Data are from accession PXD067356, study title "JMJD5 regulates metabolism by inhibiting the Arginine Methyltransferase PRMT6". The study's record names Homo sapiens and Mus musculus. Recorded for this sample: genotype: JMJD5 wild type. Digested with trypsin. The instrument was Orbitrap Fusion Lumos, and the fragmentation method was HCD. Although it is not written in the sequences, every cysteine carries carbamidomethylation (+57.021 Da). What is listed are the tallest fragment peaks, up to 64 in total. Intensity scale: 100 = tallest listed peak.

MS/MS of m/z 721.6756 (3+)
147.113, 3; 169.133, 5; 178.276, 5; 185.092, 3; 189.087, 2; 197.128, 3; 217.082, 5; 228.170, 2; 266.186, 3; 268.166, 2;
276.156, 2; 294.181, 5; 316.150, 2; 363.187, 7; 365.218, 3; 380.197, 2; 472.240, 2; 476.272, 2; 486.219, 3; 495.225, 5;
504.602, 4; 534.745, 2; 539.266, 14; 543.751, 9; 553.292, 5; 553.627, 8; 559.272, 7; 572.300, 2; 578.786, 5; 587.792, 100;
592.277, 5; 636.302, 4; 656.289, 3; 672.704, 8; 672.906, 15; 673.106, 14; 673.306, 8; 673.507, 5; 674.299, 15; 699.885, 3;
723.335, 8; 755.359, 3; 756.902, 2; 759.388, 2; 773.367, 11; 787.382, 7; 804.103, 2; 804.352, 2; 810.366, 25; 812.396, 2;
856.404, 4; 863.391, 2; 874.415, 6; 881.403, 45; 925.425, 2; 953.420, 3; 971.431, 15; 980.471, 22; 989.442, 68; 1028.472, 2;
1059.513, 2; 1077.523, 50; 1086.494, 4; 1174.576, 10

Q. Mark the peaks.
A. y1 147.113, y2 276.156, y3 363.187, y4 476.272, y5 636.302, y6 723.335, y7 810.366, y8 881.403, y9 980.471, y10 1077.523, y10^2 539.266, y11 1174.576, y11^2 587.792, b2 217.082, b3 316.150, b5 559.272, b6 674.299, b7 787.382, b8 874.415, b9 989.442, b9^2 495.225, b10 1086.494, b10^2 543.751, b11^2 592.277, y8-H2O 863.391, y10-H2O 1059.513, y11-H2O^2 578.786, b6-H2O 656.289, b8-H2O 856.404, b9-H2O 971.431, b9-H2O^2 486.219, b10-H2O^2 534.745, b15-H2O^2 755.359, a2 189.087, a7 759.388, PV-CO internal 169.133, PV internal 197.128, VK internal 228.170, PVA internal 268.166, PPV internal 294.181, PPVA internal 365.218, KDDL internal 472.240

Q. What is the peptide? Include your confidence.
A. TDVKDDLSDPPVASSCISEK (confidence 0.99)